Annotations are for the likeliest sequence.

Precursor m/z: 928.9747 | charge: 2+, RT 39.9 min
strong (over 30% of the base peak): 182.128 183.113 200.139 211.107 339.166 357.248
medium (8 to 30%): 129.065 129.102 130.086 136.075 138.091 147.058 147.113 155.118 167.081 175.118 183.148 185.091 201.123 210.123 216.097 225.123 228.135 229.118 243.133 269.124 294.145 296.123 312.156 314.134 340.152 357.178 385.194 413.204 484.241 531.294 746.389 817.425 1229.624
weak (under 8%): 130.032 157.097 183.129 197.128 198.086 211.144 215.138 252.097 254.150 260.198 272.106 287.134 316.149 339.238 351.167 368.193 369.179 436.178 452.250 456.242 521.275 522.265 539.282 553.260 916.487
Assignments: 129.102 y1-H2O; 130.086 y1-NH3; 147.113 y1; 157.097 internal PS-CO; 167.081 internal PS-H2O; 183.113 internal LS-H2O; 183.148 internal PL-CO; 185.091 internal PS; 198.086 internal SQ-H2O; 200.139 a2; 201.123 internal LS; 210.123 b2-H2O; 211.107 b2-NH3; 211.144 internal PL; 215.138 internal EL-CO; 216.097 internal SQ; 225.123 internal EL-H2O; 228.135 b2; 229.118 internal VE; 243.133 internal EL; 260.198 y2; 269.124 internal ASQ-H2O; 272.106 internal C(+71.04)P; 287.134 internal ASQ; 296.123 internal PSE-H2O; 314.134 internal PSE; 316.149 internal SEV; 339.166 b3-H2O; 339.238 y3-H2O; 340.152 b3-NH3; 357.178 b3; 357.248 y3; 385.194 internal C(+71.04)PL; 413.204 internal PSEV; 452.250 b4-H2O; 484.241 internal PSEVA; 531.294 y4; 539.282 b5-H2O; 746.389 y6; 817.425 y7; 916.487 y8; 1229.624 y11
Candidates:
- QVELSAPSEVASQC(+71.04)PLK (fairly high, 90%)
Modifications: propionamide on C14
Elemental formula: C79H133N21O28S
Calculated monoisotopic mass: 1855.9350 Da
Precursor mass error: -0.1 ppm
Intensity explained: 77%
Cleavages seen: 10 of 16
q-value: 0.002
Residues the ladder does not order: Q1-V2, L4-A6, P7-E9, S12-Q13

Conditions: Enzymatic digestion was performed using trypsin. Fragment ions were generated by HCD.